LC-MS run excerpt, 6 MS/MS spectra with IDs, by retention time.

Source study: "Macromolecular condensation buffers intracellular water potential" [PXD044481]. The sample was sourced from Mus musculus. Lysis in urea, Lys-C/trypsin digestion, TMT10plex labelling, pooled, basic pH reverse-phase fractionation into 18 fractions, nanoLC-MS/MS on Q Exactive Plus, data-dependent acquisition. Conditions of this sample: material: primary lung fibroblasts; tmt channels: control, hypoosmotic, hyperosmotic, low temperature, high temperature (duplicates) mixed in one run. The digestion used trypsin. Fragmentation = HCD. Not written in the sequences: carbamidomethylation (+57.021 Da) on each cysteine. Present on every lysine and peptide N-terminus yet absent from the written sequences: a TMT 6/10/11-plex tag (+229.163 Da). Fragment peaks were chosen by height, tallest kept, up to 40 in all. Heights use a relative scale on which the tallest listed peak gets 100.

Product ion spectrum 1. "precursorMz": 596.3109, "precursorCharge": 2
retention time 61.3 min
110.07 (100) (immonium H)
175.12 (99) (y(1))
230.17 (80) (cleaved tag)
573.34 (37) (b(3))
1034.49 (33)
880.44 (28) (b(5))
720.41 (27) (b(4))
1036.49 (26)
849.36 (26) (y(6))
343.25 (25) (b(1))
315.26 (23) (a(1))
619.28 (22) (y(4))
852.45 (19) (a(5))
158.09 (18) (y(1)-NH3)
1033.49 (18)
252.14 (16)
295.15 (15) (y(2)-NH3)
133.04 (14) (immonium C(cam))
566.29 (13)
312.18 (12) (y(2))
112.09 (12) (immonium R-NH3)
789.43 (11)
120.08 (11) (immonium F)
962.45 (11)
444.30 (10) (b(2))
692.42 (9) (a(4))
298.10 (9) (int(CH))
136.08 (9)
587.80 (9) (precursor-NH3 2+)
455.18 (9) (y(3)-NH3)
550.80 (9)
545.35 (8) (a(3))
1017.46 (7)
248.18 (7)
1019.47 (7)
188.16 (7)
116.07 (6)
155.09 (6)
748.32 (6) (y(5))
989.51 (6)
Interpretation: ITEFCHR
Confidence: near certain, 99%

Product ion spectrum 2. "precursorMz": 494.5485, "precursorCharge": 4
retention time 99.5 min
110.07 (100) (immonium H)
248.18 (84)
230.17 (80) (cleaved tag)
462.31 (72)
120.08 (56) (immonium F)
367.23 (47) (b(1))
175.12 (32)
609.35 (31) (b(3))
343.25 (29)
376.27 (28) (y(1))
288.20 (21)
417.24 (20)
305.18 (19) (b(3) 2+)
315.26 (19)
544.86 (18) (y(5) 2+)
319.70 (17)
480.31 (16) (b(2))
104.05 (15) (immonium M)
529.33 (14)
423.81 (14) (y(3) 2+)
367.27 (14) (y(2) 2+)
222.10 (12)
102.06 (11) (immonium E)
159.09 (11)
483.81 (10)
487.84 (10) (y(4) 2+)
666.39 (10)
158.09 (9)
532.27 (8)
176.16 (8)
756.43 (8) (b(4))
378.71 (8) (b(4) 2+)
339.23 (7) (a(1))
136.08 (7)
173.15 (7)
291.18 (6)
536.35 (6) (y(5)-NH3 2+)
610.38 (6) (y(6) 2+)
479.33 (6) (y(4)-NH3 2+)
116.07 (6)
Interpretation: HLEFMNQLKK
Confidence: near certain, 99%

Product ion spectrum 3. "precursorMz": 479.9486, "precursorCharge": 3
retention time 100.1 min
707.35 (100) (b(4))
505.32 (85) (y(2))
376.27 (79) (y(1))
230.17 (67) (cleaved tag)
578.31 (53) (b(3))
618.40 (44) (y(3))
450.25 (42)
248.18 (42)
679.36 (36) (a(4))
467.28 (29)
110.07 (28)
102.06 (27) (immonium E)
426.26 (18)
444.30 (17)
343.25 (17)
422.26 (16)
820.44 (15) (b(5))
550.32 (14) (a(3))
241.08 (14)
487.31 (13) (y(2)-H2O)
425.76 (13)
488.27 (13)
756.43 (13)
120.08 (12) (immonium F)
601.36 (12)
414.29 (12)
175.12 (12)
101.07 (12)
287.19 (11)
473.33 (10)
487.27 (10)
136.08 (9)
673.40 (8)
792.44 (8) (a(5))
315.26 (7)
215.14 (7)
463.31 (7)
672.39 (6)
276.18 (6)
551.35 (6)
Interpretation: SNFELLEK
Confidence: near certain, 99%

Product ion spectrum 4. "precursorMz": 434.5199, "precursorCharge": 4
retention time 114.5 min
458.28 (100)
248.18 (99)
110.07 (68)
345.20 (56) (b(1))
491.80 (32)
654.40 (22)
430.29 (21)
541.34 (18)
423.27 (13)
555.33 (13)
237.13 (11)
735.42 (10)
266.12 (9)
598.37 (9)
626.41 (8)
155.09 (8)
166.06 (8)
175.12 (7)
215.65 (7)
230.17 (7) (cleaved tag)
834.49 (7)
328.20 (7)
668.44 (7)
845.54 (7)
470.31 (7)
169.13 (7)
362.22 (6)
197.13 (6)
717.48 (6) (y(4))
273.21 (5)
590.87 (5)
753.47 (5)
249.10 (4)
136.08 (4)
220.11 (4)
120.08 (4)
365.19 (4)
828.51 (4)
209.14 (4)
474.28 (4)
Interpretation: DQTKSIVEK
Confidence: very likely, 90%

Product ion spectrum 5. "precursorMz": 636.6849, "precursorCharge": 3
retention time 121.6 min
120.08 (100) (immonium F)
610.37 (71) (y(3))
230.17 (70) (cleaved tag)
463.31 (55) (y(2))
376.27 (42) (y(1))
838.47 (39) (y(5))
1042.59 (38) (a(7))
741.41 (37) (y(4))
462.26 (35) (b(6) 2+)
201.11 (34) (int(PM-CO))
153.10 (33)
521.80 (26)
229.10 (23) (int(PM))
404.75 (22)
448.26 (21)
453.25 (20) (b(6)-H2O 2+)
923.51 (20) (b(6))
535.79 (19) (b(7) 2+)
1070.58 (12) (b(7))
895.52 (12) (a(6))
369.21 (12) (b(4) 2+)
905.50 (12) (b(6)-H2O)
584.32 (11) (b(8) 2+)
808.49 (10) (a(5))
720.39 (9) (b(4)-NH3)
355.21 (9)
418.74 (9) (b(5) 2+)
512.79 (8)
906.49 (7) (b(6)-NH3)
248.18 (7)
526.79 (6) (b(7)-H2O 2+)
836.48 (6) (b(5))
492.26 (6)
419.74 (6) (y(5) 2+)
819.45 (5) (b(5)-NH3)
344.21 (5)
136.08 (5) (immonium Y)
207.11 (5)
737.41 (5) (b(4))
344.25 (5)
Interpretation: RTYSVSFPMFSK
Confidence: near certain, 99%

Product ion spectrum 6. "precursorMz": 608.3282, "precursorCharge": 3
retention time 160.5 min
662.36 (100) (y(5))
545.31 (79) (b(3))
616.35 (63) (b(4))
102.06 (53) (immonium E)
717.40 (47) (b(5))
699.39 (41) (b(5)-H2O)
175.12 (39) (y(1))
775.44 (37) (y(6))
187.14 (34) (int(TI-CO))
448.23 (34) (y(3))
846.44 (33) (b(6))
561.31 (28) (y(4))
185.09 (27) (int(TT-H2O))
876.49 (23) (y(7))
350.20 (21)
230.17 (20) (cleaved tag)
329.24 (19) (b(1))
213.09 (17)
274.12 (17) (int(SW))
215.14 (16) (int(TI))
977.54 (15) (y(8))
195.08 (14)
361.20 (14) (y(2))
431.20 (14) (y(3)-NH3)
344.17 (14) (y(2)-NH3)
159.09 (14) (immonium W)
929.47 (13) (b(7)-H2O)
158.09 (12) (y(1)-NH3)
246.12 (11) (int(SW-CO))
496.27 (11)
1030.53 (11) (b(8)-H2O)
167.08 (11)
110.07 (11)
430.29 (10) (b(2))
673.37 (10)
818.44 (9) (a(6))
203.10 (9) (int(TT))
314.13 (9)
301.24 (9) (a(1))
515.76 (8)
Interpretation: VTDATETTITISWR
Confidence: near certain, 99%